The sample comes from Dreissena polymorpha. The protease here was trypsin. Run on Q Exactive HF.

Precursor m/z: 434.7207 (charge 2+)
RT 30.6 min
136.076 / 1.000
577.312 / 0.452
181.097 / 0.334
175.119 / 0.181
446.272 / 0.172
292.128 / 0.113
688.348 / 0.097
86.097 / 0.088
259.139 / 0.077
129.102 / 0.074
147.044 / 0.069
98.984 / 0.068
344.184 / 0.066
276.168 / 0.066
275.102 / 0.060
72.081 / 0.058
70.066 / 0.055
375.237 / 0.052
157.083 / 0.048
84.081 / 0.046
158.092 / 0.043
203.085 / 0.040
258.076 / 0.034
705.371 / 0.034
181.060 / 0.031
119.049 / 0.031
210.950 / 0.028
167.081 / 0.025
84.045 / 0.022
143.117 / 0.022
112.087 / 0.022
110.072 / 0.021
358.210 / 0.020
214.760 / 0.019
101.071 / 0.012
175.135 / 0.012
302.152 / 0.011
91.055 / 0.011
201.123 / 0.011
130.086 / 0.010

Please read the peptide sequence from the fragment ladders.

Given a precursor m/z of 434.7207 and a charge of 2+, the neutral mass equals 867.427 Da.

y ladder, read from the C-terminal end, beginning with water plus a proton (19.018):
y1 175.119: +156.101 = R
y2 276.168: +101.049 = T
y3 375.237: +99.069 = V
y4 446.272: +71.035 = A
y5 577.312: +131.040 = M
y6 705.371: +128.059 = Q
From the last y ion up to MH+: 163.06 = Y

The match is the peptide YQMAVTR. Its calculated mass is 867.427 Da.

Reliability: confident
Peak identities:
175.12,y1 +R
276.17,y2 +T
375.24,y3 +V
446.27,y4 +A
577.31,y5 +M
705.37,y6 +Q
292.13,b2 +YQ
158.09,y1-NH3
259.14,y2-NH3
358.21,y3-NH3
688.35,y6-NH3
344.18,y6-H2O^2+
275.10,b2-NH3
201.12,int VT
203.09,int MA
302.15,int MAV
72.08,Imm-V
84.05,Imm-Q-NH3
101.07,Imm-Q
112.09,Imm-R-NH3
136.08,Imm-Y